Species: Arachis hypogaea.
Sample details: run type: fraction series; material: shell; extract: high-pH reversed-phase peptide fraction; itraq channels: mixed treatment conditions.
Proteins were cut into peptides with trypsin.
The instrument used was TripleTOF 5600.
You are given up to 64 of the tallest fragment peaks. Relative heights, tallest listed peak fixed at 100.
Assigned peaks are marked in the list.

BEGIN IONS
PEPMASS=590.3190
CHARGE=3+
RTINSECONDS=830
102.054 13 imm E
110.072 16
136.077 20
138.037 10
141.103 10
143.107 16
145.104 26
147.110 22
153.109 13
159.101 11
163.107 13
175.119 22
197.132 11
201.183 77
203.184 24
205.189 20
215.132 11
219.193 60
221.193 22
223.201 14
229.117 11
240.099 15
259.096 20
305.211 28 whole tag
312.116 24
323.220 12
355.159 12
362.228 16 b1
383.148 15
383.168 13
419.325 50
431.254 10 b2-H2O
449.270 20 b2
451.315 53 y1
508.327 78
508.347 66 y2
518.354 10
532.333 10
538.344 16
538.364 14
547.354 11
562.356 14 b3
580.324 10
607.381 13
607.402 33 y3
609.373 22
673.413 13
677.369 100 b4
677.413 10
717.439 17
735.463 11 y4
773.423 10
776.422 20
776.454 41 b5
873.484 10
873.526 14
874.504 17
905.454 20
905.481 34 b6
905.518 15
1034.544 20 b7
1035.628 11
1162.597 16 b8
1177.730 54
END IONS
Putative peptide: (itraq8)-GSLDVEEQVGK(itraq8) (0.99)
Monoisotopic mass: 1767.9828 Da
Explained intensity: 33%
Protein match: Uncharacterized protein (Ahy_A10g048048, A0A445B455)
Taxon: Arachis hypogaea
Measured neutral mass: 1767.935 Da